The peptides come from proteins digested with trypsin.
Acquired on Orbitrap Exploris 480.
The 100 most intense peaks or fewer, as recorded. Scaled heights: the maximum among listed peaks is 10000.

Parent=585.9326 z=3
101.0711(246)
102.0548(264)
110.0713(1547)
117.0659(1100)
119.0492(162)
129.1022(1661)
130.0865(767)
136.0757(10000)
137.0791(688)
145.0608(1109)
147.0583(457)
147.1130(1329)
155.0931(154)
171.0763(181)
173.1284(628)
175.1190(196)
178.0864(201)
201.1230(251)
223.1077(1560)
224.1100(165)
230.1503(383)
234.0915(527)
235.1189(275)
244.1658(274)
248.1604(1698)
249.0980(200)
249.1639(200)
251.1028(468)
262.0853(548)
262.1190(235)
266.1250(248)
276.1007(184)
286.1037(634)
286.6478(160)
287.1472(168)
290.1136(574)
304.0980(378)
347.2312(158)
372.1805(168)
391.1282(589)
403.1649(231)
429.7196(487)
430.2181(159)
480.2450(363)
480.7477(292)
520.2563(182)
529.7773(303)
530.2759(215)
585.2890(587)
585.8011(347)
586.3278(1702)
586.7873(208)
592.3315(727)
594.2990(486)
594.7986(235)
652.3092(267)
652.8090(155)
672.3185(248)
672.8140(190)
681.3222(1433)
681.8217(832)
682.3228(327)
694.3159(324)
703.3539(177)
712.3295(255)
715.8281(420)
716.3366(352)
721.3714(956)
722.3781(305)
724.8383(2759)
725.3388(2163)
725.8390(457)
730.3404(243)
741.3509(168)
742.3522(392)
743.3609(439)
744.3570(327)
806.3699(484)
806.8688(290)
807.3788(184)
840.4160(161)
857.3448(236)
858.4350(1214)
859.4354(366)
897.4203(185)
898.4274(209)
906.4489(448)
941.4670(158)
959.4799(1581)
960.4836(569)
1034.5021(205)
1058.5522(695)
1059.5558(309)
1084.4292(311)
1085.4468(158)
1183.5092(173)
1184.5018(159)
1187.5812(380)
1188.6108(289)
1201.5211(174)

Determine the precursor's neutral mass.
From (m/z − 1.00728) × 3 we get 1754.776 Da.

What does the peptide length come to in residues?
Residues: 16.

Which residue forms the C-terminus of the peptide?
K = lysine.

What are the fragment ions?
102.05 = immonium E, 110.07 = immonium H, 117.07 = a2, 129.10 = y1-H2O, 130.09 = y1-NH3, 136.08 = immonium Y, 137.08 = immonium Y isotope, 145.06 = b2, 147.11 = y1, 173.13 = internal-VT-CO, 201.12 = internal-VT, 223.11 = internal-SY-CO, 224.11 = internal-SY-CO isotope, 230.15 = y2-H2O, 234.09 = internal-SC[+71.0371]-CO, 248.16 = y2, 249.16 = y2 isotope, 251.10 = internal-SY, 262.09 = internal-SC[+71.0371], 276.10 = internal-C[+71.0371]E-CO, 290.11 = b3-H2O, 304.10 = internal-C[+71.0371]E, 347.23 = y3, 391.13 = internal-SC[+71.0371]E, 403.16 = internal-C[+71.0371]EV, 429.72 = y8^2, 430.22 = y8^2 isotope, 480.25 = y9^2, 480.75 = y9^2 isotope, 529.78 = y10^2, 530.28 = y10^2 isotope, 592.33 = y6, 594.30 = y11^2, 594.80 = y11^2 isotope, 672.32 = y12-H2O^2, 672.81 = y12-H2O^2 isotope, 681.32 = y12^2, 681.82 = y12^2 isotope, 682.32 = y12^2 2nd isotope, 715.83 = y13-H2O^2, 721.37 = y7, 722.38 = y7 isotope, 724.84 = y13^2, 725.34 = y13^2 isotope, 725.84 = y13^2 2nd isotope, 806.37 = y14^2, 806.87 = y14^2 isotope, 840.42 = y8-H2O, 858.44 = y8, 859.44 = y8 isotope, 941.47 = y9-H2O, 959.48 = y9, 960.48 = y9 isotope, 1058.55 = y10, 1059.56 = y10 isotope, 1187.58 = y11

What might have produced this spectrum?
GSYSC[+71.0371]EVTHEGSTVTK
How sure: good
Next best: none

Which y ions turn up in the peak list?
y1, y2, y3, y6, y7, y8, y9, y10, y11, y12, y13 and y14.